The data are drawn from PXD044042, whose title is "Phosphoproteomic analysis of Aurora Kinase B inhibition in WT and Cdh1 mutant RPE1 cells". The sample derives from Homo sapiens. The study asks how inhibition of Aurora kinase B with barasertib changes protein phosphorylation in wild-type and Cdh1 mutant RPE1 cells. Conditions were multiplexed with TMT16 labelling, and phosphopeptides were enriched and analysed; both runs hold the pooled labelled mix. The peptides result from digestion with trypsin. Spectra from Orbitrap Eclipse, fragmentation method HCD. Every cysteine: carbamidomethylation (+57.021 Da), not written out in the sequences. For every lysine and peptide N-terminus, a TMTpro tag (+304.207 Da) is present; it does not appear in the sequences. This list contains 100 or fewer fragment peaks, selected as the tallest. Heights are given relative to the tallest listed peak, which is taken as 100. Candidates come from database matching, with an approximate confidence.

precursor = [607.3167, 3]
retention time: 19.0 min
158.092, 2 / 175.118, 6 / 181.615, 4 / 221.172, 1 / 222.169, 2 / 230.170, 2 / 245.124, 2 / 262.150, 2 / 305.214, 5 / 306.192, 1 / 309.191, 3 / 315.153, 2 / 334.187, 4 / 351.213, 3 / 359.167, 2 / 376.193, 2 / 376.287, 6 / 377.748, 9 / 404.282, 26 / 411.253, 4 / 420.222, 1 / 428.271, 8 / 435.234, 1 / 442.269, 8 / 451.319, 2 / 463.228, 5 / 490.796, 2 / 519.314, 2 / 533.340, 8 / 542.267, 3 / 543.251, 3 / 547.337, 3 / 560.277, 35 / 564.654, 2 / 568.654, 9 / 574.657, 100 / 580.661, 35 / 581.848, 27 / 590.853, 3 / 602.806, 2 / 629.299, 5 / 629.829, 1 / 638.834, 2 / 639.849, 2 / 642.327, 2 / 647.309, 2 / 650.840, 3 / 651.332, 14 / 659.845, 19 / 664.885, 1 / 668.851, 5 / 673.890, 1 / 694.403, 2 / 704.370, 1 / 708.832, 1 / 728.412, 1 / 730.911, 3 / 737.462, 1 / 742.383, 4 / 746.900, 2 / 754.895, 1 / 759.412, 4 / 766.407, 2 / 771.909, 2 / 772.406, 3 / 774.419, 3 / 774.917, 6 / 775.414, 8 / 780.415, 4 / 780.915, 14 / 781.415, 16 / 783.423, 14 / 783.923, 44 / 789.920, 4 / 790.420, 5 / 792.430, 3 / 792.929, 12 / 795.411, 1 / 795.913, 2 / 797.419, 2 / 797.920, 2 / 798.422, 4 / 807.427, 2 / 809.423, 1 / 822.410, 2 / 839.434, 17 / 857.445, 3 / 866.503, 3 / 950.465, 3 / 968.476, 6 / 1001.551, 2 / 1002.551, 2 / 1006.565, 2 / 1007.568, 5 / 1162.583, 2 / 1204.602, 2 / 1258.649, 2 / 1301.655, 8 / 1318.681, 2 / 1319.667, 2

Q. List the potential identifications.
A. {"VPPREPLS(ph)PSNSR": "99%"}

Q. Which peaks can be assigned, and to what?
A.
y1-NH3: 158.092
y1: 175.118
y2-NH3: 245.124
y2: 262.150
tag ion: 305.214
y6-H3PO4^2: 315.153
int PPR: 351.213
y3-NH3: 359.167
y3: 376.193
a1: 376.287
b4^2: 377.748
b1: 404.282
y8-H3PO4^2: 420.222
b5^2: 442.269
y4: 463.228
b6^2: 490.796
y5-H2O: 542.267
y5-NH3: 543.251
b7^2: 547.337
y5: 560.277
prec-H3PO4^3: 574.657
b8-H3PO4^2: 581.848
y6-H3PO4: 629.299
y12-H3PO4^2: 659.845
b10-H3PO4^2: 673.890
y12^2: 708.832
b11-H3PO4^2: 730.911
b4-NH3: 737.462
y7-H3PO4: 742.383
y8-H3PO4: 839.434
b5-NH3: 866.503
y9-H3PO4: 968.476
y12-H3PO4: 1318.681

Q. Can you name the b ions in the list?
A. b1, b4, b5, b6 and b7.

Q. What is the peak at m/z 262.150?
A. The annotation at m/z 262.150 is y2, which stands for the last 2 residues (SR), charge 1+.